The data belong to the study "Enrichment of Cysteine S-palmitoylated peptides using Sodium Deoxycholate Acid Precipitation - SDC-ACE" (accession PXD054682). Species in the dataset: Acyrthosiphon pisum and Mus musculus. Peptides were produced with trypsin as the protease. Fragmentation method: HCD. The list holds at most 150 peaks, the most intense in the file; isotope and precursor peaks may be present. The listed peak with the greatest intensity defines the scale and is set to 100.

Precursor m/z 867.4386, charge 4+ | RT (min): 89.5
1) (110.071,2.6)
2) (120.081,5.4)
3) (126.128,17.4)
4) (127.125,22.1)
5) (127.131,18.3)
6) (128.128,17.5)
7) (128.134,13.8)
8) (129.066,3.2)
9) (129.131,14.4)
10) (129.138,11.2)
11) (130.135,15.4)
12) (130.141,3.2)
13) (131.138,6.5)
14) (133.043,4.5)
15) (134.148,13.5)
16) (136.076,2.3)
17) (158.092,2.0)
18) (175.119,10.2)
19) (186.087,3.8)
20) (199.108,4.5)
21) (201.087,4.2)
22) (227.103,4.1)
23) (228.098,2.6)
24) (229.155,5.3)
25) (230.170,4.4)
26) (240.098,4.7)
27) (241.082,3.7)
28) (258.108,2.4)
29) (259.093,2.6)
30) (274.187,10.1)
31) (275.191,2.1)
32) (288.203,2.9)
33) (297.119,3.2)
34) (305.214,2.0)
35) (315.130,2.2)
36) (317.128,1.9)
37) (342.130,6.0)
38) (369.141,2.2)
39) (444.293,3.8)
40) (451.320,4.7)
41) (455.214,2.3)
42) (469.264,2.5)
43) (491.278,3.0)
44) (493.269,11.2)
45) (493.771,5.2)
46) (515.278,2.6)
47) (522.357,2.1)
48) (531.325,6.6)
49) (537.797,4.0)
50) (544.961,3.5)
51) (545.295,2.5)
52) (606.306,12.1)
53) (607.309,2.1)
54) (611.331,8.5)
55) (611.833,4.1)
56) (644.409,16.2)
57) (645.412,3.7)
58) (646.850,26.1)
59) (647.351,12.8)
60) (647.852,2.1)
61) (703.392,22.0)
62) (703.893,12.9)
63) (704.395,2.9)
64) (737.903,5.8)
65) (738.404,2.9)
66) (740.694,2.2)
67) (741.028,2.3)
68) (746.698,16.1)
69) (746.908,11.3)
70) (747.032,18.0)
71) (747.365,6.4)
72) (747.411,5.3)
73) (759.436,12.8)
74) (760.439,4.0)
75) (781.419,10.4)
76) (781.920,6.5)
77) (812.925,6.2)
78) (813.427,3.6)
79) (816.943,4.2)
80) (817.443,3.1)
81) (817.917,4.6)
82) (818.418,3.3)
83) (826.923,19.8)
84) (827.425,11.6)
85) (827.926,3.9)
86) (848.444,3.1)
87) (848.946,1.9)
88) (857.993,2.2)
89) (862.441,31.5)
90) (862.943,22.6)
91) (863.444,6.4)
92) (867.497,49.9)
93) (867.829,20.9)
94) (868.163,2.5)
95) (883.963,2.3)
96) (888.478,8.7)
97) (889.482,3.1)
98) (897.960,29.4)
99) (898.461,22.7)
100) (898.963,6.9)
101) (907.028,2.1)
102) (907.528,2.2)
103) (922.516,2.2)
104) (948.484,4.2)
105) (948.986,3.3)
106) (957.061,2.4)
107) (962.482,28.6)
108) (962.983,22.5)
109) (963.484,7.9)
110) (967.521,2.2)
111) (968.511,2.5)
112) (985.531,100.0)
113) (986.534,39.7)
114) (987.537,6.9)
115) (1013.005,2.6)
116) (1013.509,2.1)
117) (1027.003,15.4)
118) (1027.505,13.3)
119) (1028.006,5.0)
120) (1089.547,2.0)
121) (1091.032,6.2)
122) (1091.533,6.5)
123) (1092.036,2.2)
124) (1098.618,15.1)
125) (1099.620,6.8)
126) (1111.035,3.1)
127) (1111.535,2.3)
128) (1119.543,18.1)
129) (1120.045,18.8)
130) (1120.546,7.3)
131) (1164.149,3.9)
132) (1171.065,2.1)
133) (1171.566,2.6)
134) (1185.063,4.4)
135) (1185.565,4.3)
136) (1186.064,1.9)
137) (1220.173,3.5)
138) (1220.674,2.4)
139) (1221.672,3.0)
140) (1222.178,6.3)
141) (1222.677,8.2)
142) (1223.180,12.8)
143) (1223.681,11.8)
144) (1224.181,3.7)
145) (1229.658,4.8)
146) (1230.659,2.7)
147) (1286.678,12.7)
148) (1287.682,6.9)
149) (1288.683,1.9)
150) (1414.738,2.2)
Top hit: [+304.2071]-ADDARQLFALSC[+57.0215]AAEEQGMLPEDLSGVIR
Conf.: 0.99
Theoretical neutral mass: 3465.7193 Da | Mass error: +1.7 ppm | Explained intensity: 77% | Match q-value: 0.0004 | Residues the ladder does not order: A1-D2, A4-L7, G26-V27
Ions assigned:
* 175.119 = y1
* 288.203 = y2
* 444.293 = y4
* 531.325 = y5
* 644.409 = y6
* 759.436 = y7
* 888.478 = y8
* 985.531 = y9
* 493.269 = y9²⁺
* 1098.618 = y10
* 1229.658 = y11
* 1286.678 = y12
* 1414.738 = y13
* 491.278 = b2
* 606.306 = b3
* 537.797 = b7²⁺
* 611.331 = b8²⁺
* 646.850 = b9²⁺
* 703.392 = b10²⁺
* 746.908 = b11²⁺
* 826.923 = b12²⁺
* 862.441 = b13²⁺
* 897.960 = b14²⁺
* 962.482 = b15²⁺
* 1027.003 = b16²⁺
* 1091.032 = b17²⁺
* 1119.543 = b18²⁺
* 1185.063 = b19²⁺
* 158.092 = y1-NH3
* 967.521 = y9-H2O
* 968.511 = y9-NH3
* 737.903 = b11-H2O²⁺
* 817.917 = b12-H2O²⁺
* 1111.035 = b18-NH3²⁺
* 186.087 = internal-QG
* 199.108 = internal-PE-CO
* 201.087 = internal-AE
* 227.103 = internal-PE
* 240.098 = internal-EQ-H2O
* 241.082 = internal-EE-H2O
* 258.108 = internal-EQ
* 259.093 = internal-EE
* 297.119 = internal-EQG-H2O
* 315.130 = internal-EQG
* 317.128 = internal-QGM
* 342.130 = internal-PED
* 455.214 = internal-LPED
* 120.081 = imm. F
* 133.043 = imm. C(cam)
* 305.214 = tag ion
* 126.128 = reporter ion
* 127.125 = reporter ion
* 127.131 = reporter ion
* 128.128 = reporter ion
* 128.134 = reporter ion
* 129.131 = reporter ion
* 129.138 = reporter ion
* 130.135 = reporter ion
* 130.141 = reporter ion
* 131.138 = reporter ion
* 134.148 = reporter ion
* 493.771 = y9²⁺ iso1
* 607.309 = b3 iso1
* 611.833 = b8²⁺ iso1
* 645.412 = y6 iso1
* 647.351 = b9²⁺ iso1
* 647.852 = b9²⁺ iso2
* 703.893 = b10²⁺ iso1
* 704.395 = b10²⁺ iso2
* 738.404 = b11-H2O²⁺ iso1
* 747.411 = b11²⁺ iso1
* 760.439 = y7 iso1
* 818.418 = b12-H2O²⁺ iso1
* 827.425 = b12²⁺ iso1
* 827.926 = b12²⁺ iso2
* 862.943 = b13²⁺ iso1
* 863.444 = b13²⁺ iso2
* 889.482 = y8 iso1
* 898.461 = b14²⁺ iso1
* 898.963 = b14²⁺ iso2
* 962.983 = b15²⁺ iso1
* 963.484 = b15²⁺ iso2
* 986.534 = y9 iso1
* 987.537 = y9 iso2
* 1027.505 = b16²⁺ iso1
* 1028.006 = b16²⁺ iso2
* 1091.533 = b17²⁺ iso1
* 1092.036 = b17²⁺ iso2
* 1099.620 = y10 iso1
* 1111.535 = b18-NH3²⁺ iso1
* 1120.045 = b18²⁺ iso1
* 1120.546 = b18²⁺ iso2
* 1185.565 = b19²⁺ iso1
* 1186.064 = b19²⁺ iso2
* 1230.659 = y11 iso1
* 1287.682 = y12 iso1
* 1288.683 = y12 iso2